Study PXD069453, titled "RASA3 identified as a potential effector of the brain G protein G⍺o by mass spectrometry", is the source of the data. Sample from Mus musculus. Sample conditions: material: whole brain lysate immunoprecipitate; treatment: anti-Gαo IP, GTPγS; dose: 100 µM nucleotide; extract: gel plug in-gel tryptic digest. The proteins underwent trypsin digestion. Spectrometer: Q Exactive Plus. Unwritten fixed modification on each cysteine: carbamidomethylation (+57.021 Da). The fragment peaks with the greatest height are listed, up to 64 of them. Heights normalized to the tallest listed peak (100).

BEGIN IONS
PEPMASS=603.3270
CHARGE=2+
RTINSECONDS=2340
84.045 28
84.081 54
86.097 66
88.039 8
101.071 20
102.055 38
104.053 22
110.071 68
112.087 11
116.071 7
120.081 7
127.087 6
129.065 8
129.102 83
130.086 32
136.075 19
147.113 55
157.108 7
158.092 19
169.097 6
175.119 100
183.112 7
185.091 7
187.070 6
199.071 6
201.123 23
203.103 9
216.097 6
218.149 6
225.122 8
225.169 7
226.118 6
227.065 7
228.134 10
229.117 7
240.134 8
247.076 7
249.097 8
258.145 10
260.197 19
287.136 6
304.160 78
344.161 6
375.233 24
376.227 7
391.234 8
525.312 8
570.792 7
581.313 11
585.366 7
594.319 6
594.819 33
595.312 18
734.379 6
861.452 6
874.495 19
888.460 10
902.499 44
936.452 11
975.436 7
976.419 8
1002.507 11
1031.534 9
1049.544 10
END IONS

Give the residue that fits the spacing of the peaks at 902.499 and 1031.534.
Taking the difference yields 129.035, in agreement with glutamate (E), residue mass 129.043.

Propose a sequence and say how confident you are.
RITTLTSEER (99%)

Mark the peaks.
84.045 [imm(E-H2O)], 86.097 [imm(L/I)], 102.055 [imm(E)], 112.087 [imm(R-NH3)], 157.108 [y1-H2O], 158.092 [y1-NH3], 175.119 [y1], 287.136 [y2-NH3], 304.160 [y2], 585.366 [b5], 594.319 [parent-H2O^2+], 594.819 [parent-NH3^2+], 734.379 [y6], 874.495 [a8], 902.499 [b8], 936.452 [y8], 1031.534 [b9], 1049.544 [y9]